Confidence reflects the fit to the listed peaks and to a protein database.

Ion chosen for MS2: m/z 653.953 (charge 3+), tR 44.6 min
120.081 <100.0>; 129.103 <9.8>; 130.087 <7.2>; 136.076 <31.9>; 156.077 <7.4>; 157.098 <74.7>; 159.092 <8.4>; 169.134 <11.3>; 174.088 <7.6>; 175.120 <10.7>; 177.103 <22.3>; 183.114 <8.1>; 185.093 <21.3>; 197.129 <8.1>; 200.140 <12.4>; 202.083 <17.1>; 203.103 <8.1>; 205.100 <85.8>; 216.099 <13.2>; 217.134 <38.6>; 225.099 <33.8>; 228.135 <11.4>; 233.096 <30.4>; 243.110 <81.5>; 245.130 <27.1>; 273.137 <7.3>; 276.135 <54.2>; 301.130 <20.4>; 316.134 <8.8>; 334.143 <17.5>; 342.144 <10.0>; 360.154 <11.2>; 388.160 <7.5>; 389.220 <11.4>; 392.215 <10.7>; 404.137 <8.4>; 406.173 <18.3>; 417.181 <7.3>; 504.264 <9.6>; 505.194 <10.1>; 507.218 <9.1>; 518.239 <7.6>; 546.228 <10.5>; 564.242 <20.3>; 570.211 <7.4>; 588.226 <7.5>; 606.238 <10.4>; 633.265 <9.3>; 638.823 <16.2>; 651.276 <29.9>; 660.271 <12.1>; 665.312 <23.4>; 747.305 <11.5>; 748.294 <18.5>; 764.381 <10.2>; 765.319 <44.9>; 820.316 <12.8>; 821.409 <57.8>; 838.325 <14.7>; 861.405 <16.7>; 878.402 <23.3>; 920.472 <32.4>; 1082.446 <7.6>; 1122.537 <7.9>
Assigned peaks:
imm(F): 120.081
imm(Y): 136.076
NS-CO internal: 174.088
TT-H2O internal: 185.093
LN-CO internal: 200.140
NS internal: 202.083
TT internal: 203.103
a2: 205.100
TN internal: 216.099
PF-CO internal: 217.134
y2-H2O: 225.099
LN internal: 228.135
b2: 233.096
y2: 243.110
PF internal: 245.130
YH-CO internal: 273.137
YH internal: 301.130
b3-H2O: 316.134
b3: 334.143
DPF internal: 360.154
y3-H2O: 388.160
y3: 406.173
b4-H2O: 417.181
y4: 507.218
y5-H2O: 546.228
y5: 564.242
y6-H2O: 633.265
y6: 651.276
y7-H2O: 747.305
y7-NH3: 748.294
y7: 765.319
b8-H2O: 820.316
b8: 838.325
y8: 878.402
b10: 1082.446
Leading candidate: TMTTNSSDPFLNSGTYHS (secure, 99%)
PTMs: none | Matched intensity: 63% | Backbone bonds with an ion: 10 of 17 | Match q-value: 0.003 | Taxon: Homo sapiens | Measured neutral mass: 1958.837 Da | Order taken from the database: T1-M2, T4-D8, P9-F10, H17-S18

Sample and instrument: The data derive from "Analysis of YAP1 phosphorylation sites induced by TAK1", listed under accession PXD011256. The sample analysed here came from Homo sapiens. Conditions of this sample: strain: HEK293T; material: cells; genotype: Flag-YAP with HA-TAK1 overexpression; extract: anti-Flag immunoprecipitate (YAP). Protein cleavage by trypsin. Instrument and fragmentation method: LTQ Orbitrap Elite, HCD.